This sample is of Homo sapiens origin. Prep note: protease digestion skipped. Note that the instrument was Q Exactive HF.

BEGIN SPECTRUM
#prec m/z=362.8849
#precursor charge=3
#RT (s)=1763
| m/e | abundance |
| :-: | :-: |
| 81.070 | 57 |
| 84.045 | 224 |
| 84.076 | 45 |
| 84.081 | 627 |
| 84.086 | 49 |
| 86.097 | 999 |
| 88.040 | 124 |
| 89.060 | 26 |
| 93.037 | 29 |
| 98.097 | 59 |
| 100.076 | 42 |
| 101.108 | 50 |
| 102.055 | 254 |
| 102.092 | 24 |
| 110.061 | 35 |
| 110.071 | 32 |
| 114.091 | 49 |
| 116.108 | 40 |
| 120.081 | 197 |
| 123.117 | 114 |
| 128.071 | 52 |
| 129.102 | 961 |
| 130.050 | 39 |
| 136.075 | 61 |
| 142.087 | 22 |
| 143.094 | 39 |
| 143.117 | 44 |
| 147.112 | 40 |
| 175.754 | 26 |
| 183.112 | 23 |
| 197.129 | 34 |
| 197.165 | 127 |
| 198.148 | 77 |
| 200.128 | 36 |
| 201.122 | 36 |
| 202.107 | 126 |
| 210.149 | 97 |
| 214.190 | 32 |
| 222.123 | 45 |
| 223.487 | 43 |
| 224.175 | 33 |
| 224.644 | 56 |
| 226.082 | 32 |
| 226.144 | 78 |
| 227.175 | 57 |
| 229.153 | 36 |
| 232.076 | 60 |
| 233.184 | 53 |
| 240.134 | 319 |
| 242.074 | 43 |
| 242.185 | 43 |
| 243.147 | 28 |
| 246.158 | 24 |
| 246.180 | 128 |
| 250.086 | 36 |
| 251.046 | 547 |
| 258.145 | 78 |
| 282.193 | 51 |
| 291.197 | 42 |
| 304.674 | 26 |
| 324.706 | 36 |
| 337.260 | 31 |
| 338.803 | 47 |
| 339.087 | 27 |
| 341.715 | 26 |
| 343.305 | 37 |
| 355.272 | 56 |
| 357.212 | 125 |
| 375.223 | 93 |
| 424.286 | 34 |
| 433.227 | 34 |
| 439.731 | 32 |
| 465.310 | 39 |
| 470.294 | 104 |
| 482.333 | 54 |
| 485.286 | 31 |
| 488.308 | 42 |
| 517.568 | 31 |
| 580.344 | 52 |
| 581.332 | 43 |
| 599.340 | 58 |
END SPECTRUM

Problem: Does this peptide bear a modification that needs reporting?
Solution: No modifications to list.

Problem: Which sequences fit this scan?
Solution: KILDELEKV
Confidence: high
Alternatives: none found

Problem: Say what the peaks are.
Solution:
mz,ion
86.097,Imm-L/I
84.081,Imm-K-NH3
102.055,Imm-E
84.045,Imm-E-H2O
246.180,y(2)
357.212,parent-NH3(3+)
88.040,Imm-D
470.294,b(4)
375.223,y(3)
599.340,b(5)
355.272,b(3)
101.108,a(1)
242.185,b(2)
581.332,b(5)-H2O
488.308,y(4)
100.076,y(1)-H2O
229.153,y(2)-NH3
224.175,b(2)-H2O
214.190,a(2)
337.260,b(3)-H2O
485.286,b(8)(2+)